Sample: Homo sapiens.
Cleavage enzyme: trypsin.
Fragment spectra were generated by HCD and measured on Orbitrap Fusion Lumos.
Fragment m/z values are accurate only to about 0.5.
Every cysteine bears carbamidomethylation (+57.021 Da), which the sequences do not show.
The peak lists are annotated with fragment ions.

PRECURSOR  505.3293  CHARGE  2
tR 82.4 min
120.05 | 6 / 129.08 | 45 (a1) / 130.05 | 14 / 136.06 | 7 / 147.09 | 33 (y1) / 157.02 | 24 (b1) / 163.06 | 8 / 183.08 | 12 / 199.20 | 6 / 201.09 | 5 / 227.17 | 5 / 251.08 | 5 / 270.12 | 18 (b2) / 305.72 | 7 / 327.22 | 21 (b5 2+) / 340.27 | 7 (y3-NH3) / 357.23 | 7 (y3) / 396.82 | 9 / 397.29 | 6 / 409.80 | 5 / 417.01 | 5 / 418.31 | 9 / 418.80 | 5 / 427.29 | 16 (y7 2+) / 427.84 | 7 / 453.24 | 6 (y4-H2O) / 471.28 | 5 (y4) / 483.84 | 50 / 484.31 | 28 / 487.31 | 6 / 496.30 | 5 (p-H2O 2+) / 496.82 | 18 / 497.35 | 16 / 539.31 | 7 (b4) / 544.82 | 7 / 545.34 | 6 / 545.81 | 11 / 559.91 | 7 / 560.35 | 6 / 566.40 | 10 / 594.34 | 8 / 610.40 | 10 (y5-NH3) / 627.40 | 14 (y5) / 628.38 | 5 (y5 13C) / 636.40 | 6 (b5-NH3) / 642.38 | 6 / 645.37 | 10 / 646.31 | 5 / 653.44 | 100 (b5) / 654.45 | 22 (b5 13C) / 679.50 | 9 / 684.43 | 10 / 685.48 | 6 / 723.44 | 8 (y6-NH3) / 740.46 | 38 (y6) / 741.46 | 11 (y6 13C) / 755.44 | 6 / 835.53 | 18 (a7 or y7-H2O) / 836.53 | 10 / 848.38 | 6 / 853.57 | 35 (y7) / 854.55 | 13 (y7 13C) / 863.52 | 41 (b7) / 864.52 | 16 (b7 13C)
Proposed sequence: [Carbamyl]-IIIRNPIK
Chance of being right: 0.85
Chemical formula: C46H84N14O11; Calculated monoisotopic mass: 1008.6444 Da; Error: -0.3 ppm; Explained intensity: 60%; Bonds covered: 6 of 7; Source protein: RNA-binding protein 15 (RBM15, Q96T37); Position in protein: 438-445; Taxon: Homo sapiens; Precursor neutral mass: 1008.644 Da; Residues whose order the peaks leave open: P6-I7